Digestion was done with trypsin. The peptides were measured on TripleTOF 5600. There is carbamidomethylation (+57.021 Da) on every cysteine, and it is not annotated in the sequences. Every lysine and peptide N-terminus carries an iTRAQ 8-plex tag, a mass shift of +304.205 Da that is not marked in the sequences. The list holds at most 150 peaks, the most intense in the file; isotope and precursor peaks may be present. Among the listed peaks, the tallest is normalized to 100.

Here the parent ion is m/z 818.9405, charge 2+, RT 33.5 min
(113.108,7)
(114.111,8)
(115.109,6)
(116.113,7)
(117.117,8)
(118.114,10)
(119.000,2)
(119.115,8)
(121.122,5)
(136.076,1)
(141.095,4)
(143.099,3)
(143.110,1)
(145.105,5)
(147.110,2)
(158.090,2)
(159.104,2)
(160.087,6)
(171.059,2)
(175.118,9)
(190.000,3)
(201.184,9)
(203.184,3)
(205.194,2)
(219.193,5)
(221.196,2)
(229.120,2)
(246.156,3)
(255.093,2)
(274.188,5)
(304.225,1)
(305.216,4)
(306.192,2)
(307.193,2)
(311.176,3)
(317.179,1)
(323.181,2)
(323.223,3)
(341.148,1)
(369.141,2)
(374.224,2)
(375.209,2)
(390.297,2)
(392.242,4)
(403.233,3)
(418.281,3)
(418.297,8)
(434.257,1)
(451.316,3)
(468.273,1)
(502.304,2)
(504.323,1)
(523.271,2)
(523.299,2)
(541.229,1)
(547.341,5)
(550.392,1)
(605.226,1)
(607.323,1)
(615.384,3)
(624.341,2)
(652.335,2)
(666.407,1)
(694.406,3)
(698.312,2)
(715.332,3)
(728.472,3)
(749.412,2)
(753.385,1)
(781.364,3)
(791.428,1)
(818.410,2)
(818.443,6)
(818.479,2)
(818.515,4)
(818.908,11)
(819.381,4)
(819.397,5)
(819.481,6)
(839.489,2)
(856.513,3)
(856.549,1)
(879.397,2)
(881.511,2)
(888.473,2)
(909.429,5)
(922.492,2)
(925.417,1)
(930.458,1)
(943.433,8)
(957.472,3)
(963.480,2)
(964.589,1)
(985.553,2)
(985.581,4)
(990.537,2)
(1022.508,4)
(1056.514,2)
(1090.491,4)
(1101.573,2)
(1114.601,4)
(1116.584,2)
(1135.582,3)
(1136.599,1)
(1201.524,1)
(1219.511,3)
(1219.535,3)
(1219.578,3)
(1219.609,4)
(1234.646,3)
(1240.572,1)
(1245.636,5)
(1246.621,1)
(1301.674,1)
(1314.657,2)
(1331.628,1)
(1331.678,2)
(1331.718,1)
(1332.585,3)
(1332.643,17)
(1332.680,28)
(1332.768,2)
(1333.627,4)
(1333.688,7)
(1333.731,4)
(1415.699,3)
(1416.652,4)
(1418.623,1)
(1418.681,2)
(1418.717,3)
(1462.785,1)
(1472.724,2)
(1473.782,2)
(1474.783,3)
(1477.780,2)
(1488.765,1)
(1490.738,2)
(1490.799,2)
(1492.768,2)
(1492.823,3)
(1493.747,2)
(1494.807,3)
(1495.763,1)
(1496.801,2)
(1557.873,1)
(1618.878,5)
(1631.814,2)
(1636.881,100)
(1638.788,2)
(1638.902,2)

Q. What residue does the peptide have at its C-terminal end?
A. Arginine, symbol R.

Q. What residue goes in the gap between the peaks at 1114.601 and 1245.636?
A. With a residue mass of 131.040, methionine (M) matches the gap of 131.035.

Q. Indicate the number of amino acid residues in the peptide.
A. 11 amino acid residues.

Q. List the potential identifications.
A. SMEEQLLVVER - 99%

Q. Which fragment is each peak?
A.
- 113.11: reporter
- 114.11: reporter
- 115.11: reporter
- 116.11: reporter
- 117.12: reporter
- 118.11: reporter
- 119.12: reporter
- 121.12: reporter
- 158.09: y_1-NH3+
- 175.12: y_1+
- 392.24: b_1+
- 403.23: y_3+
- 502.30: y_4+
- 615.38: y_5+
- 624.34: a_3+
- 652.34: b_3+
- 728.47: y_6+
- 781.36: b_4+
- 839.49: y_7-NH3+
- 856.51: y_7+
- 909.43: b_5+
- 985.58: y_8+
- 1022.51: b_6+
- 1114.60: y_9+
- 1135.58: b_7+
- 1234.65: b_8+
- 1245.64: y_10+
- 1333.73: b_9+
- 1462.79: b_10+
- 1636.88: precursor+

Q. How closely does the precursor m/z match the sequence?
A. With a calculated m/z of 818.9477, the error comes to -8.8 ppm.

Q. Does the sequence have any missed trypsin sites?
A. Zero.

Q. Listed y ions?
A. y1, y3, y4, y5, y6, y7, y8, y9 and y10.